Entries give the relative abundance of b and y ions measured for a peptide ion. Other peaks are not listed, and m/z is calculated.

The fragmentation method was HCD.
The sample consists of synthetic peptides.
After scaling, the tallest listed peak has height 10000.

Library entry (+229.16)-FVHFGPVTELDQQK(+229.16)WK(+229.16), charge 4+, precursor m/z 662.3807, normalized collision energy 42
307.187 | 2300 = b(3)^2
376.276 | 1700 = y(1)
377.239 | 6899 = b(1)
380.721 | 300 = b(4)^2
409.232 | 1600 = b(5)^2
457.758 | 200 = b(6)^2
460.310 | 300 = y(3)^2
476.307 | 10000 = b(2)
524.339 | 200 = y(4)^2
562.355 | 1500 = y(2)
588.369 | 700 = y(5)^2
613.366 | 3899 = b(3)
645.882 | 400 = y(6)^2
702.424 | 300 = y(7)^2
760.434 | 600 = b(4)
766.945 | 200 = y(8)^2
817.456 | 1100 = b(5)
919.613 | 300 = y(3)
1135.639 | 100 = y(15)^2
1175.730 | 100 = y(5)
1290.757 | 200 = y(6)
1403.841 | 100 = y(7)

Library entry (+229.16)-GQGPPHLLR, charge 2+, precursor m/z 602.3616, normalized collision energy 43
175.119 | 9302 = y(1)
287.192 | 1500 = b(1)
288.203 | 800 = y(2)
401.287 | 400 = y(3)
402.222 | 5601 = b(6)^2
415.250 | 1899 = b(2)
458.764 | 1000 = b(7)^2
459.269 | 300 = y(8)^2
472.272 | 10000 = b(3)
515.306 | 400 = b(8)^2
538.346 | 200 = y(4)
569.324 | 1300 = b(4)
635.399 | 600 = y(5)
732.452 | 1000 = y(6)
789.473 | 900 = y(7)
803.436 | 1700 = b(6)
916.520 | 300 = b(7)
917.532 | 400 = y(8)

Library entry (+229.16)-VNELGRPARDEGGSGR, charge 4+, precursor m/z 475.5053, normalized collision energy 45
160.090 | 400 = y(3)^2
175.119 | 4199 = y(1)
188.601 | 100 = y(4)^2
232.140 | 1600 = y(2)
302.146 | 900 = y(9)^3
319.172 | 1400 = y(3)
329.239 | 5601 = b(1)
376.194 | 1899 = y(4)
408.245 | 400 = b(9)^3
417.197 | 500 = y(8)^2
433.215 | 6201 = y(5)
443.282 | 10000 = b(2)
446.588 | 500 = b(10)^3
449.769 | 1000 = b(6)^2
452.715 | 1100 = y(9)^2
486.247 | 200 = y(14)^3
489.602 | 200 = b(11)^3
498.295 | 100 = b(7)^2
501.242 | 5098 = y(10)^2
508.609 | 200 = b(12)^3
524.261 | 400 = y(15)^3
527.616 | 200 = b(13)^3
533.814 | 400 = b(8)^2
562.258 | 4600 = y(6)
572.324 | 7700 = b(3)
579.292 | 300 = y(11)^2
611.865 | 100 = b(9)^2
664.345 | 100 = y(13)^2
677.285 | 2300 = y(7)
685.408 | 900 = b(4)
742.430 | 400 = b(5)

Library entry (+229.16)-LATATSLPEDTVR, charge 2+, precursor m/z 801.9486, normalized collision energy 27
175.119 | 3513 = y(1)
274.187 | 540 = y(2)
343.254 | 6758 = b(1)
375.235 | 10000 = y(3)
414.291 | 5405 = b(2)
490.262 | 2974 = y(4)
515.339 | 3242 = b(3)
586.376 | 2974 = b(4)
687.424 | 2433 = b(5)
716.357 | 4055 = y(6)
774.456 | 3242 = b(6)
829.441 | 1081 = y(7)
887.540 | 5947 = b(7)
916.473 | 1621 = y(8)
1017.521 | 2162 = y(9)
1088.558 | 1892 = y(10)
1113.635 | 1351 = b(9)
1189.606 | 2433 = y(11)
1228.662 | 3242 = b(10)
1260.643 | 3784 = y(12)
1428.778 | 811 = b(12)